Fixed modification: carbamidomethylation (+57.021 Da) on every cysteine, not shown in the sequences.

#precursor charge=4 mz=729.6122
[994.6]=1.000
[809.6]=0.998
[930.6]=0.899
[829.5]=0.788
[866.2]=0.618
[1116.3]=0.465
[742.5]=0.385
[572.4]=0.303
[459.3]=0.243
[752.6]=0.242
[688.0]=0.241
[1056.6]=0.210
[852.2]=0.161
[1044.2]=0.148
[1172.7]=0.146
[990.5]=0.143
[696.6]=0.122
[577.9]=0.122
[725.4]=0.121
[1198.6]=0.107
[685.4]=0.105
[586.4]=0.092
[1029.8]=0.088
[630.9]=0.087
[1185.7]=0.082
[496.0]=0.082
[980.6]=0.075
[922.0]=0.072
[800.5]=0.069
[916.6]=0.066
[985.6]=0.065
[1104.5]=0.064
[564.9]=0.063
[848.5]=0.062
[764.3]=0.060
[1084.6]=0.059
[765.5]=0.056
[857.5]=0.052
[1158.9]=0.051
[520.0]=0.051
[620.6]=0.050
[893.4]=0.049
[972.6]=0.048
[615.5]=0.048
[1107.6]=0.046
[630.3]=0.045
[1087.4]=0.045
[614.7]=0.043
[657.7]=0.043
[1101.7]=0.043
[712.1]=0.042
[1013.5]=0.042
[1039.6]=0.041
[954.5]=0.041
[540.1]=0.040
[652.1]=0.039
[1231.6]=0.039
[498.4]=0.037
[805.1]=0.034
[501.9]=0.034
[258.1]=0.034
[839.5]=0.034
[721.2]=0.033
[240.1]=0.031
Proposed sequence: RVTNDAREGEMDENLEQVSGIIGNLR
ID confidence: 99%
Chemical formula: C118H199N39O45S | Calculated monoisotopic mass: 2914.4203 Da | Share of listed intensity explained: 75% | Bond coverage: 13 of 25 | Taxon: Pogona vitticeps
Peak identities: y4 = 459.3, y5 = 572.4, y6 = 685.4, y7 = 742.5, y8 = 829.5, y10 = 1056.6, y11 = 1185.7, b5 = 586.4, b10(2+) = 564.9, b12(2+) = 688.0, b13(2+) = 752.6, b14(2+) = 809.6, b15(2+) = 866.2, b15(3+) = 577.9, b16(2+) = 930.6, b17(2+) = 994.6, b18(2+) = 1044.2, b18(3+) = 696.6, b19(2+) = 1087.4, b20(2+) = 1116.3, b21(2+) = 1172.7, y10-NH3 = 1039.6

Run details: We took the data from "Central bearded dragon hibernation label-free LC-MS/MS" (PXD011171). Organism: Pogona vitticeps. Proteins were proteolysed with trypsin. MS/MS acquired on Orbitrap Fusion Lumos. Expect fragment mass errors of up to 0.5 m/z.